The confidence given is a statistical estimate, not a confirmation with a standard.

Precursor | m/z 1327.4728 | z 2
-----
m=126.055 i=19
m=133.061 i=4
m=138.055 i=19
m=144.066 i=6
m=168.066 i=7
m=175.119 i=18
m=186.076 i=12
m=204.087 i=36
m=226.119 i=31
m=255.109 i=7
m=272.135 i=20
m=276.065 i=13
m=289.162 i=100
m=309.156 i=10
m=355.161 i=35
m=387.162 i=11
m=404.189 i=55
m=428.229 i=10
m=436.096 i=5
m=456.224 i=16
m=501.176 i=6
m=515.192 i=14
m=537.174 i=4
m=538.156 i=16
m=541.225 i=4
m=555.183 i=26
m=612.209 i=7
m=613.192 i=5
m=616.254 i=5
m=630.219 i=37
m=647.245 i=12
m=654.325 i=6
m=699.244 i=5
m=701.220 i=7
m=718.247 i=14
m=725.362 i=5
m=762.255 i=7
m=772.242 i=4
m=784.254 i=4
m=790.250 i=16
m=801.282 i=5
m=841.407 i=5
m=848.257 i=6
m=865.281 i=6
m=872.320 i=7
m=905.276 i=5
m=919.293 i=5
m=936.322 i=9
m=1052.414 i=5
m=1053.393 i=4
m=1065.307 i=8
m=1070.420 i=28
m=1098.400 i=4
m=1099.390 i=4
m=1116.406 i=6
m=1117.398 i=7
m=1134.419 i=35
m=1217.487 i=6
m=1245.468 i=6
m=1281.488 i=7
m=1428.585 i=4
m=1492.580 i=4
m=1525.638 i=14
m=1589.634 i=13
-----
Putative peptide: DC[Carbamidomethyl]PQEC[Carbamidomethyl]DC[Carbamidomethyl]PPNFPTAM[Oxidation]YC[Trioxidation]DNR [fairly high, 90%]
Modified residues: carbamidomethylation on C2, carbamidomethylation on C6, carbamidomethylation on C8, oxidation on M16 and trioxidation on C18
Molecular formula: C104H152N30O42S5
Calculated monoisotopic mass: 2652.9284 Da
Precursor error: +1.0 ppm
Precursor neutral mass: 2652.931 Da
Order taken from the database: D1-C2, P3-Q4, P10-N11, P13-T14
Fragment annotation: 175.119 = y1 | 289.162 = y2 | 404.189 = y3 | 555.183 = y4 | 718.247 = y5 | 865.281 = y6 | 936.322 = y7 | 1134.419 = y9 | 1281.488 = y10 | 1492.580 = y12 | 1589.634 = y13 | 276.065 = b2 | 501.176 = b4 | 630.219 = b5 | 790.250 = b6 | 905.276 = b7 | 1065.307 = b8 | 272.135 = y2-NH3 | 387.162 = y3-NH3 | 537.174 = y4-H2O | 538.156 = y4-NH3 | 701.220 = y5-NH3 | 801.282 = y6-CH4SO | 848.257 = y6-NH3 | 872.320 = y7-CH4SO | 919.293 = y7-NH3 | 1070.420 = y9-CH4SO | 1116.406 = y9-H2O | 1117.398 = y9-NH3 | 1217.487 = y10-CH4SO | 1428.585 = y12-CH4SO | 1525.638 = y13-CH4SO | 612.209 = b5-H2O | 613.192 = b5-NH3 | 772.242 = b6-H2O | 762.255 = a6 | 226.119 = int(PQ) | 309.156 = int(PPN) | 355.161 = int(PQE) | 436.096 = int(C[Carbamidomethyl]DC[Carbamidomethyl]) | 456.224 = int(PPNF) | 515.192 = int(C[Carbamidomethyl]PQE) | 654.325 = int(PPNFPT)

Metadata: Sample origin: Homo sapiens. Experimental condition: material: intervertebral disc; extract: 4M guanidine hydrochloride extract, tryptic peptides; fraction: high pH reversed-phase fraction 2. The protease here was trypsin. Mass spectrometer Orbitrap Fusion Lumos, fragmentation HCD.